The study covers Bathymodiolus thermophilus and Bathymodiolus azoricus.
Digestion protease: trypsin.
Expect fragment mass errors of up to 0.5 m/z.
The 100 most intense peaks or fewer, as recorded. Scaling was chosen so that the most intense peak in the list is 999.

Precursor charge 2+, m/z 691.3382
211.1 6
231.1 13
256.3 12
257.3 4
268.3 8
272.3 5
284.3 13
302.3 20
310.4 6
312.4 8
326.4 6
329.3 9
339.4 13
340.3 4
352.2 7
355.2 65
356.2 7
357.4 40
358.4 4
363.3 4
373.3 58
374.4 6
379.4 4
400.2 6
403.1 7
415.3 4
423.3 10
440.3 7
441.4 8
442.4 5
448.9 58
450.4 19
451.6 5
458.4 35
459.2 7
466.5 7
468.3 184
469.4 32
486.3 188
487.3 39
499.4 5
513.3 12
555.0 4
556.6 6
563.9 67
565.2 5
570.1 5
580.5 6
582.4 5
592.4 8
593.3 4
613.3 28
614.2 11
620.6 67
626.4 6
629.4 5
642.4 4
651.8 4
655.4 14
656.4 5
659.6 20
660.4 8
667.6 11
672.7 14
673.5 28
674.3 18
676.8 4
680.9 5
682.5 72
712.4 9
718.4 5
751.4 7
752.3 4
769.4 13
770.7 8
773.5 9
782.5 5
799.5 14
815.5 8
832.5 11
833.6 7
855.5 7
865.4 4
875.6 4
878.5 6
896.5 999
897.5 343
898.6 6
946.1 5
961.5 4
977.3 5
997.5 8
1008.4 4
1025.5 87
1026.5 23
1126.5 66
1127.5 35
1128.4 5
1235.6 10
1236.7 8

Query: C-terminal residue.
Lysine (K)

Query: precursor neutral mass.
1380.662 Da, calculated as (m/z − 1.00728) × 2.

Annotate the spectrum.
{"613.3": "y5", "896.5": "y8", "448.9": "y8²⁺", "1025.5": "y9", "1126.5": "y10", "563.9": "y10²⁺", "620.6": "y11²⁺", "357.4": "b4", "486.3": "b5", "468.3": "b5-H2O", "458.4": "a5", "682.5": "precursor-H2O²⁺", "358.4": "b4 13C", "469.4": "b5-H2O 13C", "487.3": "b5 13C", "614.2": "y5 13C", "897.5": "y8 13C", "1026.5": "y9 13C", "1127.5": "y10 13C"}

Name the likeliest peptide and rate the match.
AAITEPSVM(ox)M(ox)TAK, probability 99%

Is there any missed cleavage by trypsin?
No missed sites.

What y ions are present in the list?
y5, y8, y9, y10 and y11.

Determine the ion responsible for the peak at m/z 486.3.
The signal at m/z 486.3 corresponds to b5, namely the first 5 residues (AAITE), charge 1+.